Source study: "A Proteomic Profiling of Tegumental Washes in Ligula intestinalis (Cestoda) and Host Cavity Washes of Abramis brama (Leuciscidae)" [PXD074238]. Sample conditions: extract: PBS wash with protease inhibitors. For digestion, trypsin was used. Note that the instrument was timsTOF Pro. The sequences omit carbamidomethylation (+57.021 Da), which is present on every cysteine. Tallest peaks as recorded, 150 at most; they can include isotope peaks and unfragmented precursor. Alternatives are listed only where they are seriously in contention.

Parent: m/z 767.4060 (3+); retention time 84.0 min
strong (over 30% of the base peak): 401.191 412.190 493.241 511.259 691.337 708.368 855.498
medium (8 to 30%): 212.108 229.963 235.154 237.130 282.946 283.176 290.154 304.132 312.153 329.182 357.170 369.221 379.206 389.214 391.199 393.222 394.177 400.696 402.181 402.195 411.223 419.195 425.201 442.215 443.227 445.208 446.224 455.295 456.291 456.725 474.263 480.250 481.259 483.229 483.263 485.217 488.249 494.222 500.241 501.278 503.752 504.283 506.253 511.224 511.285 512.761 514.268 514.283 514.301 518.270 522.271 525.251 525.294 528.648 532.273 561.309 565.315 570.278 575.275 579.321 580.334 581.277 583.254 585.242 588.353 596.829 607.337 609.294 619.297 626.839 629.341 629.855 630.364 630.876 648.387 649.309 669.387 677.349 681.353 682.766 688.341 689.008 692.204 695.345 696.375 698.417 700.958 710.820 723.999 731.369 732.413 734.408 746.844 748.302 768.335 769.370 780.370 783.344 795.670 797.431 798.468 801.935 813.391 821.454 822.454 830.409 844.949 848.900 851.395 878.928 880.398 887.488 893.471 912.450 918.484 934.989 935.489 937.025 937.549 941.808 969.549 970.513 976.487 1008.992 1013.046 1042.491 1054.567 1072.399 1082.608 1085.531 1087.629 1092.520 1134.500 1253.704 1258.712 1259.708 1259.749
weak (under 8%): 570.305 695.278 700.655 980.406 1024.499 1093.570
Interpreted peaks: 393.222 -> y3; 394.177 -> b3-H2O; 411.223 -> y7(2+); 412.190 -> b3; 480.250 -> y4; 493.241 -> b4-H2O; 511.259 -> b4; 532.273 -> PGYTI internal; 561.309 -> y5-H2O; 579.321 -> y5; 629.855 -> y11(2+); 691.337 -> y6-NH3; 708.368 -> y6; 821.454 -> y7; 822.454 -> y7 M+1; 1024.499 -> b9-H2O; 1258.712 -> y11
Rank 1: YFTVPGYTIPILNIEVSAFR - high
Formula: C111H166N24O29
Error: -12.6 ppm
Neutral mass: 2299.196 Da
Order not shown by the fragments: Y1-T3, P5-I9, P10-N13, A18-R20